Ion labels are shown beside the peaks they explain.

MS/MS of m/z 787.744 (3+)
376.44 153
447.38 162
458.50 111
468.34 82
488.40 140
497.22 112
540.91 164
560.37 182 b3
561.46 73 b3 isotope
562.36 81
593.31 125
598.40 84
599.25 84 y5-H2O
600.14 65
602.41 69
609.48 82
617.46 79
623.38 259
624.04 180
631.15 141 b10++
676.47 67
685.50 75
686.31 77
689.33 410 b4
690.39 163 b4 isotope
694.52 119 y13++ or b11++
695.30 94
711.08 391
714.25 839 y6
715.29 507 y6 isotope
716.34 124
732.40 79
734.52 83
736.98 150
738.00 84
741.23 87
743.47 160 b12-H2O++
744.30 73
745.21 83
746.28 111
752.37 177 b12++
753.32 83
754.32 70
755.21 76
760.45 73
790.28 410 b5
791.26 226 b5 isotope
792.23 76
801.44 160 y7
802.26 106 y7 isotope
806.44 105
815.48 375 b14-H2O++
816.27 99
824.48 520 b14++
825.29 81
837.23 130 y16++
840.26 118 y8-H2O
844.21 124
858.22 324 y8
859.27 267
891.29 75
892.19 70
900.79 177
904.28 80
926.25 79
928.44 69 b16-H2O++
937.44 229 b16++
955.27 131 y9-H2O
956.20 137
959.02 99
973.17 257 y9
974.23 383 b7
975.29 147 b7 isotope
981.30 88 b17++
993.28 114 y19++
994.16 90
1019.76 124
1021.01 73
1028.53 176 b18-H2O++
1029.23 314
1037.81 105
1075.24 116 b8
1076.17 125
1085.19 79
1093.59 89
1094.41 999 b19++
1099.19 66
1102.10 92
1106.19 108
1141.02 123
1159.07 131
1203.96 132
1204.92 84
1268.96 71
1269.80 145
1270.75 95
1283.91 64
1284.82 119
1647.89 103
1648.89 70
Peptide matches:
- [+304.2054]-AALETPSTQGQDGSPESLIR (0.99)
Bond coverage: 14 of 19 | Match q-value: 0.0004 | Residues the ladder does not order: A2-L3, P6-S7, Q9-G10, P15-E16

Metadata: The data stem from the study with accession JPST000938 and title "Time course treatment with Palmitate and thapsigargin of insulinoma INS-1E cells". Sample from Rattus rattus. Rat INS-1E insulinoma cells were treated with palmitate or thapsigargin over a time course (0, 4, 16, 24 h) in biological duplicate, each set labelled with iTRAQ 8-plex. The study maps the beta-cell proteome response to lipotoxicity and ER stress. Recorded for this sample: material: INS-1E insulinoma cells; strain: INS-1E. Proteins were cut into peptides with trypsin. Spectra were recorded on LTQ Orbitrap Velos using CID fragmentation. Fragments were measured at unit resolution, so match them within 0.5 m/z.